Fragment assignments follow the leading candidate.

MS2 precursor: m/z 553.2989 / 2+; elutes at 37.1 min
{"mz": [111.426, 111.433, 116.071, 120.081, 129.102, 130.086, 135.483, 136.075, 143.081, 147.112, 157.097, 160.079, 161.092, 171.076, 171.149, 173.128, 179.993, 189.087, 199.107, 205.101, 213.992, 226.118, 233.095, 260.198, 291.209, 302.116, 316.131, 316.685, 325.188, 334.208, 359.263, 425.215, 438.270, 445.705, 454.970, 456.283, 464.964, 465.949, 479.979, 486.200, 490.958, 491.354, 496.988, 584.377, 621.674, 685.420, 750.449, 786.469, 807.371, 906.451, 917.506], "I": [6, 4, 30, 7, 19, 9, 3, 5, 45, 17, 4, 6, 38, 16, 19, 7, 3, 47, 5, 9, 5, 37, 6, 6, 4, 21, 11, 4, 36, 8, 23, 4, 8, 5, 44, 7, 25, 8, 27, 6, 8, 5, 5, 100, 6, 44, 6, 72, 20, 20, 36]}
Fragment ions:
147.112 y1 +K
260.198 y2 +L
359.263 y3 +V
584.377 y5 +PQ
685.420 y6 +T
786.469 y7 +T
917.506 y8 +M
189.087 b2 +ST
129.102 y1-H2O
130.086 y1-NH3
334.208 y6-H2O 2+
171.076 b2-H2O
302.116 b3-H2O
161.092 a2
199.107 int(TP)
205.101 int(TM-CO)
226.118 int(PQ)
233.095 int(TM)
325.188 int(PQV)
438.270 int(PQVL)
Likeliest peptide: STMTTPQVLK
Reliability: 0.99
Monoisotopic mass: 1104.5849 Da
Precursor error: -1.5 ppm
Explained intensity: 61%
Bond coverage: 7 of 9
Taxon: Homo sapiens

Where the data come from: The sample derives from Homo sapiens. Fragmentation: HCD.